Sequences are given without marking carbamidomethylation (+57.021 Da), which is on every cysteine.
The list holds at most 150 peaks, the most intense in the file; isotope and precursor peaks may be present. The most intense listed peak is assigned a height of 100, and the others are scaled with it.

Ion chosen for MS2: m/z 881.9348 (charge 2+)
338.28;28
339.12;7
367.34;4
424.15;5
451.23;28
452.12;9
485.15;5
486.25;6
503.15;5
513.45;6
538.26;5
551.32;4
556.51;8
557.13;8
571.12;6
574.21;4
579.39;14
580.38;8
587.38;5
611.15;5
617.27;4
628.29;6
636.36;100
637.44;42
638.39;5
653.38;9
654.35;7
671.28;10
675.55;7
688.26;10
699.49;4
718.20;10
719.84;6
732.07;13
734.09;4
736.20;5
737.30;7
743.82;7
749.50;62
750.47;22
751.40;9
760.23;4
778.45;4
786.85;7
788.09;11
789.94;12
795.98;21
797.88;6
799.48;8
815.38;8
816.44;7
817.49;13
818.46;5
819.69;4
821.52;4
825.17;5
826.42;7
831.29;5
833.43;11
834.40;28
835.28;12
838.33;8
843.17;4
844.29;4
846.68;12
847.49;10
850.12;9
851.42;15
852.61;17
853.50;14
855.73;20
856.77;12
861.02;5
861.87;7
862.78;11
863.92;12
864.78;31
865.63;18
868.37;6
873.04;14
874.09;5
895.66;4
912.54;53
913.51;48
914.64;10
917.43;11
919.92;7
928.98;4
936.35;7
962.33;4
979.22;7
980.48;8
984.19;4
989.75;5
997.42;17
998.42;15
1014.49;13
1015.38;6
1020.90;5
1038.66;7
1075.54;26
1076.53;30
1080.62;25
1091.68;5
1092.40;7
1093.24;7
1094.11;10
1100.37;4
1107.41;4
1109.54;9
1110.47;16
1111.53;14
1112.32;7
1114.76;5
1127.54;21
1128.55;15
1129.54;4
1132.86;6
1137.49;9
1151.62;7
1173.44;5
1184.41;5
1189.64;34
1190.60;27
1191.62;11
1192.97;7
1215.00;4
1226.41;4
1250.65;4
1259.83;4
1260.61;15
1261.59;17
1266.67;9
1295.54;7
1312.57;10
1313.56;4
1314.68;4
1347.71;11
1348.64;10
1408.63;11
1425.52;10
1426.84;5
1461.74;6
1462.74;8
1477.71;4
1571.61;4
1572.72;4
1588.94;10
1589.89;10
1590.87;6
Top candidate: ATENSANYYLGQIYR
P(correct): 99%
Other contenders: none
Elemental formula: C78H115N21O26
Monoisotopic mass: 1761.8322 Da
Precursor mass error: +12.9 ppm
Explained intensity: 46%
Bonds covered: 13 of 14
Neutral mass: 1761.855 Da
Peptide ends: one end was not made by the enzyme
Residues whose order the peaks leave open: Y14-R15
Assignments: 338.28 y2, 451.23 y3, 452.12 y3 isotope, 485.15 b5-H2O, 486.25 b5-NH3, 503.15 b5, 574.21 b6, 579.39 y4, 636.36 y5, 637.44 y5 isotope, 671.28 b7-NH3, 688.26 b7, 749.50 y6, 750.47 y6 isotope, 795.98 y13++, 833.43 b8-H2O, 834.40 b8-NH3, 835.28 b8-NH3 isotope, 846.68 y14++, 851.42 b8, 873.04 parent-H2O++, 912.54 y7, 997.42 b9-NH3, 1014.49 b9, 1015.38 b9 isotope, 1075.54 y8, 1109.54 b10-H2O, 1110.47 b10-NH3, 1127.54 b10, 1128.55 b10 isotope, 1189.64 y9, 1190.60 y9 isotope, 1260.61 y10, 1295.54 b12-NH3, 1312.57 b12, 1313.56 b12 isotope, 1347.71 y11, 1348.64 y11 isotope, 1408.63 b13-NH3, 1461.74 y12

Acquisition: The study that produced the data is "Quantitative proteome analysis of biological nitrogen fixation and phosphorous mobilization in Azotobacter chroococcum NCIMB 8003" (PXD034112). Sample conditions: organism: Azotobacter chroococcum; strain: NCIMB 8003; material: cells. Digestion of the proteins employed trypsin. MS/MS on Orbitrap Fusion, fragmentation by CID. Fragment m/z values are accurate only to about 0.5.